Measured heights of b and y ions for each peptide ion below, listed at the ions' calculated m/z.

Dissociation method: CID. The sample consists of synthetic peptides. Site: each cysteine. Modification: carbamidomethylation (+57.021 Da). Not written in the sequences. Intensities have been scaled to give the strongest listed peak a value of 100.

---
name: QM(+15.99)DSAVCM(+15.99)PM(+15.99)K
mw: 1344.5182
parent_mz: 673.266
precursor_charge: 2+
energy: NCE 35
mass_to_charge: [276.101, 294.148, 349.637, 391.128, 391.201, 399.171, 478.160, 478.206, 535.719, 538.236, 549.197, 609.237, 648.266, 698.267, 797.335, 808.296, 868.373, 955.332, 955.405, 1052.385, 1070.432, 1199.420, 1217.467]
y: [2, 1, 1, 31, 31, 1, 4, 4, 3, 21, 3, 4, 6, 100, 57, 3, 17, 18, 18, 1, 19, 2, 1]
assignment: ["b2", "y2", "y5^2", "b3", "y3", "y6^2", "b4", "y8^2", "y9^2", "y4", "b5", "y10^2", "b6", "y5", "y6", "b7", "y7", "b8", "y8", "b9", "y9", "b10", "y10"]

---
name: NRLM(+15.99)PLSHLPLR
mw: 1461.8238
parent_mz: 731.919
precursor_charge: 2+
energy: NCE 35
mass_to_charge: [271.151, 288.203, 371.207, 384.235, 385.256, 418.261, 466.787, 483.253, 498.340, 531.271, 540.305, 588.321, 628.324, 635.399, 644.863, 674.898, 722.431, 741.408, 828.440, 835.515, 932.568, 965.499, 1078.583, 1079.603, 1175.635, 1192.687, 1288.719, 1348.788]
y: [4, 2, 1, 2, 8, 1, 2, 2, 6, 3, 4, 2, 3, 6, 6, 7, 100, 1, 3, 1, 15, 3, 13, 8, 4, 4, 7, 1]
assignment: ["b2", "y2", "b6^2", "b3", "y3", "y7^2", "y8^2", "b8^2", "y4", "b4", "y9^2", "b10^2", "b5", "y5", "b11^2", "y11^2", "y6", "b6", "b7", "y7", "y8", "b8", "b9", "y9", "b10", "y10", "b11", "y11"]

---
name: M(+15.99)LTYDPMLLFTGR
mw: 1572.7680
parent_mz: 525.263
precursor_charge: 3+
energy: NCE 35
mass_to_charge: [167.098, 175.119, 232.140, 240.632, 261.127, 297.174, 333.188, 353.716, 362.174, 419.236, 467.763, 480.257, 525.238, 525.276, 593.341, 606.808, 640.265, 706.425, 737.317, 837.465, 868.358, 934.518, 981.442, 1094.526]
y: [2, 13, 5, 5, 10, 5, 13, 14, 4, 16, 6, 100, 1, 1, 35, 9, 16, 16, 12, 5, 32, 4, 27, 4]
assignment: ["y3^2", "y1", "y2", "y4^2", "b2", "y5^2", "y3", "y6^2", "b3", "y7^2", "y8^2", "y4", "b4", "y9^2", "y5", "y10^2", "b5", "y6", "b6", "y7", "b7", "y8", "b8", "b9"]

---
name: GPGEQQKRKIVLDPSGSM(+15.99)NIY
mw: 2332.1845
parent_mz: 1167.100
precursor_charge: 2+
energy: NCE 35
mass_to_charge: [341.146, 409.208, 469.204, 556.244, 561.823, 597.263, 611.357, 643.276, 700.297, 725.358, 725.412, 787.329, 817.455, 845.965, 881.459, 884.382, 889.481, 962.999, 997.030, 999.409, 1009.554, 1061.552, 1076.563, 1090.062, 1112.493, 1122.638, 1138.589, 1211.561, 1221.706, 1324.645, 1334.790, 1449.817, 1452.740, 1546.870, 1608.841, 1633.902, 1690.923, 1736.936, 1777.956, 1864.995]
y: [1, 1, 1, 1, 1, 1, 1, 1, 1, 2, 2, 1, 1, 1, 2, 60, 1, 1, 2, 4, 2, 1, 16, 4, 2, 6, 1, 1, 5, 1, 9, 100, 3, 1, 1, 1, 1, 1, 1, 1]
assignment: ["b4", "y3", "b5", "y4", "b10^2", "b6", "b11^2", "y5", "y6", "b7", "b13^2", "y7", "b15^2", "b16^2", "b8", "y8", "b17^2", "b18^2", "y17^2", "y9", "b9", "y18^2", "b20^2", "y19^2", "y10", "b10", "y20^2", "y11", "b11", "y12", "b12", "b13", "y13", "b14", "y14", "b15", "b16", "y15", "b17", "y16"]

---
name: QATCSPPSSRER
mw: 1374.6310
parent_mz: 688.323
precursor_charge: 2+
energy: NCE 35
mass_to_charge: [301.151, 366.193, 414.720, 458.236, 536.746, 538.251, 547.295, 588.775, 601.267, 624.294, 634.327, 645.266, 731.379, 828.432, 829.351, 915.464, 916.383, 1201.527]
y: [19, 3, 29, 34, 15, 66, 33, 100, 47, 65, 98, 14, 17, 81, 20, 65, 27, 92]
assignment: ["b3", "y6^2", "y7^2", "y8^2", "b10^2", "y9^2", "y4", "y10^2", "b11^2", "y11^2", "y5", "b6", "y6", "y7", "b8", "y8", "b9", "b11"]

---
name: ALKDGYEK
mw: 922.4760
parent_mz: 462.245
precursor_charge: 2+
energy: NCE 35
mass_to_charge: [147.113, 185.128, 243.140, 276.155, 306.137, 313.223, 324.671, 370.185, 389.193, 426.727, 428.250, 485.272, 496.240, 611.267, 648.335, 739.362, 777.378, 852.446]
y: [8, 16, 1, 2, 1, 3, 1, 71, 4, 42, 28, 4, 21, 73, 6, 100, 21, 4]
assignment: ["y1", "b2", "b5^2", "y2", "y5^2", "b3", "b6^2", "y6^2", "b7^2", "y7^2", "b4", "b5", "y4", "y5", "b6", "y6", "b7", "y7"]

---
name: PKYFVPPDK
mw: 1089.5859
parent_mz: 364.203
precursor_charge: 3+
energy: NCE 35
mass_to_charge: [147.113, 195.113, 226.155, 228.626, 262.140, 268.647, 278.160, 318.181, 351.695, 359.193, 389.218, 415.234, 433.226, 456.245, 472.747, 497.274, 536.287, 555.314, 635.355, 732.408]
y: [4, 1, 1, 62, 1, 1, 1, 73, 1, 8, 1, 1, 1, 100, 10, 1, 1, 1, 19, 1]
assignment: ["y1", "b3^2", "b2", "y4^2", "y2", "b4^2", "y5^2", "b5^2", "y6^2", "y3", "b3", "b7^2", "y7^2", "y4", "b8^2", "y8^2", "b4", "y5", "b5", "b6"]

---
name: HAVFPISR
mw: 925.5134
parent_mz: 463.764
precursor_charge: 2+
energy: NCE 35
mass_to_charge: [175.119, 209.103, 228.124, 236.648, 262.151, 276.650, 308.172, 310.182, 333.192, 375.235, 395.235, 455.240, 472.288, 552.293, 619.356, 665.377, 718.425, 752.409, 789.462]
y: [2, 58, 1, 1, 2, 1, 18, 1, 1, 1, 1, 61, 18, 1, 53, 2, 100, 1, 36]
assignment: ["y1", "b2", "b4^2", "y4^2", "y2", "b5^2", "b3", "y5^2", "b6^2", "y3", "y7^2", "b4", "y4", "b5", "y5", "b6", "y6", "b7", "y7"]

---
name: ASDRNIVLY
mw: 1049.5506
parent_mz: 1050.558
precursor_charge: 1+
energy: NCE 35
mass_to_charge: [295.165, 394.234, 430.204, 507.318, 544.247, 621.361, 657.331, 756.400, 777.462, 869.484, 892.489, 979.521]
y: [1, 1, 4, 1, 4, 1, 5, 54, 47, 100, 3, 1]
assignment: ["y2", "y3", "b4", "y4", "b5", "y5", "b6", "b7", "y6", "b8", "y7", "y8"]